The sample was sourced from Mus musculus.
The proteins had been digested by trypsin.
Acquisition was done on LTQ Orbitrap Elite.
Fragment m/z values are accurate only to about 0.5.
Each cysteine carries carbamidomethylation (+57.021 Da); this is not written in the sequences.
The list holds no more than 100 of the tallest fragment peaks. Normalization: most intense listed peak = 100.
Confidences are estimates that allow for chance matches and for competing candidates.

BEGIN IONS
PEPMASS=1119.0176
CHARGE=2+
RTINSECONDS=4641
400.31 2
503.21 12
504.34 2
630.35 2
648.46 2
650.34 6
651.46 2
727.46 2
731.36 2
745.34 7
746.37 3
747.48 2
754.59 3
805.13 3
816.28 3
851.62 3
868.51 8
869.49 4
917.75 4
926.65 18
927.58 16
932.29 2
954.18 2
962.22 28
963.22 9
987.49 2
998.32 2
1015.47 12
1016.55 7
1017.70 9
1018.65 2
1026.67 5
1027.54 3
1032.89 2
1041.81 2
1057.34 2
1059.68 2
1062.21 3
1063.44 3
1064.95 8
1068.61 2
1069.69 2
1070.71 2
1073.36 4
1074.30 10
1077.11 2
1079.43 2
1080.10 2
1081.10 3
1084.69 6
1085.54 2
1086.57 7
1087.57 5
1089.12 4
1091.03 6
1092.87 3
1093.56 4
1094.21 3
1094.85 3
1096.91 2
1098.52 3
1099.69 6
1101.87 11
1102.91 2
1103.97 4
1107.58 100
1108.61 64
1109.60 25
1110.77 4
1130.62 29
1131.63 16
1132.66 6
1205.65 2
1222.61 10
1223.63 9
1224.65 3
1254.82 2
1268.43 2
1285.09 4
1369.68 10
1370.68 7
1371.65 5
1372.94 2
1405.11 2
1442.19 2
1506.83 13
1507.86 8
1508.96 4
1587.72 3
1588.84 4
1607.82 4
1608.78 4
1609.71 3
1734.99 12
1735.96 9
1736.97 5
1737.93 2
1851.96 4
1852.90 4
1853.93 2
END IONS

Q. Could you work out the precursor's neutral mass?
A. With 1.00728 as the proton mass, (m/z − 1.00728) × 2 = 2236.021 Da.

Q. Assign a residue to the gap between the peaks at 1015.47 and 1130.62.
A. The spacing of 115.15 matches aspartate (D), whose residue mass is 115.03.

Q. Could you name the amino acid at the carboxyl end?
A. R = arginine.

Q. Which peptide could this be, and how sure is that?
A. GKEAPFTHFDPSCLFPACR [confident]

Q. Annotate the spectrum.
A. y4 at 503.21, y4 iso1 at 504.34, b6 at 630.35, y5 at 650.34, y5 iso1 at 651.46, b8-17 at 851.62, b8 at 868.51, b8 iso1 at 869.49, y15^2 at 926.65, y16^2 at 962.22, b9 at 1015.47, b9 iso1 at 1016.55, y17-18^2 at 1017.70, y17^2 at 1026.67, y9 at 1107.58, y9 iso1 at 1108.61, b10 at 1130.62, b10 iso1 at 1131.63, y10-17 at 1205.65, y10 at 1222.61, y10 iso1 at 1223.63, y11 at 1369.68, y11 iso1 at 1370.68, y12 at 1506.83, y12 iso1 at 1507.86, b14 at 1587.72, y13 at 1607.82, y13 iso1 at 1608.78, b15 at 1734.99, b15 iso1 at 1735.96, y15 at 1851.96, y15 iso1 at 1852.90